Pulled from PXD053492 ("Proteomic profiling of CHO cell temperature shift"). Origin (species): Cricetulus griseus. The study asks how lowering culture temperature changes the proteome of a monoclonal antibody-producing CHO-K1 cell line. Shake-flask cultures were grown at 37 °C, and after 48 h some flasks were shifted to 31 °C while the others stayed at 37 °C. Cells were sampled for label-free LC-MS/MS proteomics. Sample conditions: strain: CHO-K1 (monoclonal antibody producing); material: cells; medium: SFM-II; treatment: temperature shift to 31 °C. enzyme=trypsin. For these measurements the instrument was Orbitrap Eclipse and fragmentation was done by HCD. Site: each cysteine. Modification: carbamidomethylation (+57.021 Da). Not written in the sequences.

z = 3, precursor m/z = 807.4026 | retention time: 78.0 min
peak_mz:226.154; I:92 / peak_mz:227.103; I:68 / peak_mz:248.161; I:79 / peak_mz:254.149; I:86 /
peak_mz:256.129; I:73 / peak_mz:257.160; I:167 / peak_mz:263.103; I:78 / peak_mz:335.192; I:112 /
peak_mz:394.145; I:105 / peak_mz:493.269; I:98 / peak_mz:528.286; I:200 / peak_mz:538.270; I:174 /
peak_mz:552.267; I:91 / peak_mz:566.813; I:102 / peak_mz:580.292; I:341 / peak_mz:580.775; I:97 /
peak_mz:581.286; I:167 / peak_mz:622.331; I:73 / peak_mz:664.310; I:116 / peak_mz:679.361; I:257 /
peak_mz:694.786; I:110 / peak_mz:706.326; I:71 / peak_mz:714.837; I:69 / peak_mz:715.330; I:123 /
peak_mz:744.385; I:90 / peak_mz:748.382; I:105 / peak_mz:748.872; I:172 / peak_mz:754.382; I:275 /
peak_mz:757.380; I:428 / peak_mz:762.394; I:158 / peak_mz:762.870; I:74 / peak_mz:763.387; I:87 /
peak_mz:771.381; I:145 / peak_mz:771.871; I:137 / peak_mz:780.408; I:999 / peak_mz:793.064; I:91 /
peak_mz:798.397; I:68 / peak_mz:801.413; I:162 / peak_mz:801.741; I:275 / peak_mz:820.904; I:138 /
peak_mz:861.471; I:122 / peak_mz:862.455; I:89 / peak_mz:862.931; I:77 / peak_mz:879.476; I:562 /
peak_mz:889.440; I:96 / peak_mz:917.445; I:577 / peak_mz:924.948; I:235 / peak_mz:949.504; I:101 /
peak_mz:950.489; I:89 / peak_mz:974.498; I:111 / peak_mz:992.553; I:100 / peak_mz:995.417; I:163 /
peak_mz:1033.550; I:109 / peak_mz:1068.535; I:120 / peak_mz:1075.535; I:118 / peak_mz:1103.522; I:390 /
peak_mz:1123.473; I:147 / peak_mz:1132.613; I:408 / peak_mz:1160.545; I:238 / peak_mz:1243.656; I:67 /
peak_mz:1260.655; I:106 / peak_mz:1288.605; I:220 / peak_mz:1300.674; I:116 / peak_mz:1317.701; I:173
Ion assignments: no ion series assigned
Leading candidate: unassigned
Measured neutral mass: 2419.186 Da